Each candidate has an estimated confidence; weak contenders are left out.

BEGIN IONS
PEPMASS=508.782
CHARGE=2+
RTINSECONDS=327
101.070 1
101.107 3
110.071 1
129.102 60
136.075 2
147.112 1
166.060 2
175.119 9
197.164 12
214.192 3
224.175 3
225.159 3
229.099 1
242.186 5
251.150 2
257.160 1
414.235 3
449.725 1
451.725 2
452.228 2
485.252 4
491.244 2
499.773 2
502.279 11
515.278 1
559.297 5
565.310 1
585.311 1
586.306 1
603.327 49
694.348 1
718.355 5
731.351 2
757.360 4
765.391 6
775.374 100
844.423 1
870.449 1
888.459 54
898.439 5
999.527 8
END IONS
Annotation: 175.12 = y1, 502.28 = y4, 603.33 = y5, 718.36 = y6, 775.37 = y7, 888.46 = y8, 242.19 = b2, 414.24 = b4, 515.28 = b5, 257.16 = y2-NH3, 485.25 = y4-NH3, 585.31 = y5-H2O, 586.31 = y5-NH3, 757.36 = y7-H2O, 870.45 = y8-H2O, 224.18 = b2-H2O, 225.16 = b2-NH3, 101.11 = a1, 214.19 = a2, 499.77 = parent-H2O++, 229.10 = int. PM
Interpretation: KIGDTPMVR [99%]
Modified residues: none
Elemental formula: C43H77N13O13S
Theoretical neutral mass: 1015.5485 Da
Explained intensity: 69%
Cleavages seen: 6 of 8
Observed mass: 1015.549 Da

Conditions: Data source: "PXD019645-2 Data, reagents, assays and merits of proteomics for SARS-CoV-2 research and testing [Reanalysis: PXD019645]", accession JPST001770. Proteolysis: trypsin. Instrument: Orbitrap Fusion Lumos.